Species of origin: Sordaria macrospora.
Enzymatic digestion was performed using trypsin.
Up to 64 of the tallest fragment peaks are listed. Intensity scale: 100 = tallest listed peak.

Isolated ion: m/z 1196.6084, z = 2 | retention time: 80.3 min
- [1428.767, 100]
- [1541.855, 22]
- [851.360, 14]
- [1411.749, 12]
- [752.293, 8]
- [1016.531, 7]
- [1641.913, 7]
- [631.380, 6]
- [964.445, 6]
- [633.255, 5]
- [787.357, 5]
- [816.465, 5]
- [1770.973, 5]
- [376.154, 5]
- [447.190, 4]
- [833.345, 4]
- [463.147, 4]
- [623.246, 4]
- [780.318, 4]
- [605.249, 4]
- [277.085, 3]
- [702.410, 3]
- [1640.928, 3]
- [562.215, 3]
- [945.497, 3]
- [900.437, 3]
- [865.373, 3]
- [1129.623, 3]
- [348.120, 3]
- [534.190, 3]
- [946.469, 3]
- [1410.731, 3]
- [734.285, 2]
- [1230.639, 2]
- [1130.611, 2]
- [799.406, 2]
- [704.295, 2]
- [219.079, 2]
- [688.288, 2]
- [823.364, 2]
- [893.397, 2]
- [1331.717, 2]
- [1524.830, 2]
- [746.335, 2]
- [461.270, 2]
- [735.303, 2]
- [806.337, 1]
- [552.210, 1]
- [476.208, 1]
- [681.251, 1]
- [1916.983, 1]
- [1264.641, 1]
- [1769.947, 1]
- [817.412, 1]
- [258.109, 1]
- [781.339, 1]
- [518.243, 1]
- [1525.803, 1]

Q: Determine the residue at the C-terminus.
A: Lysine, K.

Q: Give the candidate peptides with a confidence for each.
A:
* AFADAM[+15.9949]EVIPTTLAENAGLNSIK 99%

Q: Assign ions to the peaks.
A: 219.079 int(AM[+15.9949]) | 258.109 int(ADA) | 277.085 int(M[+15.9949]E) | 348.120 int(AM[+15.9949]E) | 376.154 int(M[+15.9949]EV) | 447.190 int(AM[+15.9949]EV) | 461.270 y4 | 463.147 int(DAM[+15.9949]E) | 476.208 b5 | 605.249 b6-H2O | 623.246 b6 | 631.380 y6 | 688.288 b7-CH4SO | 702.410 y7 | 734.285 b7-H2O | 752.293 b7 | 787.357 b8-CH4SO | 816.465 y8 | 823.364 a8 | 833.345 b8-H2O | 851.360 b8 | 945.497 y9 | 964.445 b9 | 1016.531 y10 | 1129.623 y11 | 1331.717 y13 | 1410.731 y14-H2O | 1411.749 y14-NH3 | 1428.767 y14 | 1524.830 y15-NH3 | 1541.855 y15 | 1640.928 y16 | 1769.947 y17 | 1916.983 y18

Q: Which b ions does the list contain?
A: b5, b6, b7, b8 and b9.

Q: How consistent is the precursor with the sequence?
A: The computed m/z is 1196.6069; the error is therefore +1.3 ppm.